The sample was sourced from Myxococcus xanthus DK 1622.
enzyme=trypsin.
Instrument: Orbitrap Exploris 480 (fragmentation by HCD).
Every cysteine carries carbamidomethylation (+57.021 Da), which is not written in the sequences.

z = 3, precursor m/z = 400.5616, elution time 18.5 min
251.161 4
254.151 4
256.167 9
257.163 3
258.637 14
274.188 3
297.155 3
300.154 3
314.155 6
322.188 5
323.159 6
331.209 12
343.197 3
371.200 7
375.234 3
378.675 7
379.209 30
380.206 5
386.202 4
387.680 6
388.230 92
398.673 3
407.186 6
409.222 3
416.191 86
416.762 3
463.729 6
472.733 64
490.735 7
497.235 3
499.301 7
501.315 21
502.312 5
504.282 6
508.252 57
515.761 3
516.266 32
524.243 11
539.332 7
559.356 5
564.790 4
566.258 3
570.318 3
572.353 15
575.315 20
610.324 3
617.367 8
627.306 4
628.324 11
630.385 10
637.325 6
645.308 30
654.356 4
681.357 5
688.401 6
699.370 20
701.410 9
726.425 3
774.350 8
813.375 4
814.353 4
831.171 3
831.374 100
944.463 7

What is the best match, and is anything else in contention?
- GKEALEALGGVR (0.99)

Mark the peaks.
y4	388.230
y5	501.315
b7	699.370
y6	572.353
y3	331.209
b6	628.324
y4-NH3	371.200
b11-H2O 2+	504.282
b7-H2O	681.357
y5 2+	251.161
b4	386.202
y2	274.188
b6-H2O	610.324
y2-NH3	257.163
b3-H2O	297.155
Probably mixed in: ALALGEEHGFR/3 at m/z 400.54, with b3 256.167, y2 322.188, y3 379.209, y4 516.266, y5 645.308, y6 774.350, y7 831.374, y8 944.463